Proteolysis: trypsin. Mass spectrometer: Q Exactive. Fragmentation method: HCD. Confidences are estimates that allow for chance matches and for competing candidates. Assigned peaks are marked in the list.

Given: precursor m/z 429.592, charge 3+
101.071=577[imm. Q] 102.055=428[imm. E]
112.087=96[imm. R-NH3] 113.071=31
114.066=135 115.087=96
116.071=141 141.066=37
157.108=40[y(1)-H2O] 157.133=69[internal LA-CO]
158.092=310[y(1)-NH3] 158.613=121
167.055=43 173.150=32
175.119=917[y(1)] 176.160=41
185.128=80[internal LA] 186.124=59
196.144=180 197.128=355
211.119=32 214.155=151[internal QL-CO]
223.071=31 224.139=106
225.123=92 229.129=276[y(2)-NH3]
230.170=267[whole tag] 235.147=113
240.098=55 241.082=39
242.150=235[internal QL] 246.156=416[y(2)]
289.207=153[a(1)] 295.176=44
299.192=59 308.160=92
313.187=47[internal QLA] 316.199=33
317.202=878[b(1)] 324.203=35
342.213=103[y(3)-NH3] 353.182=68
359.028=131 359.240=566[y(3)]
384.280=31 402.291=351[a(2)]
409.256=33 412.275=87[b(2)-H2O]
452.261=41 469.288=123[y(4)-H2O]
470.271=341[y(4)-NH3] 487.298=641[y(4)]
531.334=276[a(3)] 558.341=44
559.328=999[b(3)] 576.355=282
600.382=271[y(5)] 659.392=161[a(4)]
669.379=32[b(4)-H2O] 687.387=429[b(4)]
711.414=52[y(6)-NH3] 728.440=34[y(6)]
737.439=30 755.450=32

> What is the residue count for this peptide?
9 residues long.

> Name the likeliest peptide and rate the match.
[TMT6plex]-SLEQLQLAR
Match probability: 0.99

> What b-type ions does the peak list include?
b1, b3 and b4.

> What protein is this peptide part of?
Keratocan (KERA, O60938), residues 143 to 151.

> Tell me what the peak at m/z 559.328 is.
The m/z 559.328 peak is b(3), meaning the first 3 residues (SLE), charge 1+.